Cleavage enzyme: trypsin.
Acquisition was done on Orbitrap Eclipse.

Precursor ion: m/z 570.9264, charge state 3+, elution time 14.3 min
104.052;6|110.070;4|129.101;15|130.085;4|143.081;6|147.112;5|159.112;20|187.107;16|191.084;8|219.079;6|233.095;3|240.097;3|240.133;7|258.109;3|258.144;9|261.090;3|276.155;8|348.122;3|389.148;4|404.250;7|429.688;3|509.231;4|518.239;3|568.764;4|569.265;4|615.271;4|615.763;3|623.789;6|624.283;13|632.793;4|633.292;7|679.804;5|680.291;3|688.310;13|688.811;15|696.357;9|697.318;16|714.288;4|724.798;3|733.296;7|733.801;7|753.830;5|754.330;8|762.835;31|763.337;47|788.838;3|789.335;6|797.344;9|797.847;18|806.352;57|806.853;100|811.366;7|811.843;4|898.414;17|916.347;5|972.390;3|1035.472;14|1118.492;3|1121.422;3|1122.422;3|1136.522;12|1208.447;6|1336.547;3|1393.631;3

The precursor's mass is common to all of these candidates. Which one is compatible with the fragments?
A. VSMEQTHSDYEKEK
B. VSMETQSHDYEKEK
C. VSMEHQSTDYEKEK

The answer is VSMEQTHSDYEKEK, option A. Matched b and y ions per candidate: 15 for A, 13 for B and 10 for C.

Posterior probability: 0.99
Ion assignments:
  104.05 imm M
  110.07 imm H
  129.10 y1-H2O
  130.09 y1-NH3
  147.11 y1
  159.11 a2
  187.11 b2
  191.08 internal SM-CO
  219.08 internal SM
  233.10 internal ME-CO
  240.10 internal EQ-H2O
  258.11 internal EQ
  258.14 y2-H2O
  261.09 internal ME
  276.16 y2
  348.12 internal SME
  389.15 internal MEQ
  404.25 y3
  509.23 y8-H2O++
  518.24 y8++
  568.76 y9++
  569.27 y9++ M+1
  623.79 y10-H2O++
  624.28 y10-NH3++
  632.79 y10++
  688.31 y11-H2O++
  688.81 y11-H2O++ M+1
  696.36 y5
  697.32 y11++
  753.83 y12-H2O++
  754.33 y12-H2O++ M+1
  762.84 y12++
  763.34 y12++ M+1
  797.34 y13-H2O++
  806.35 y13++
  806.85 y13++ M+1
  898.41 y7
  1035.47 y8
  1136.52 y9
  1393.63 y11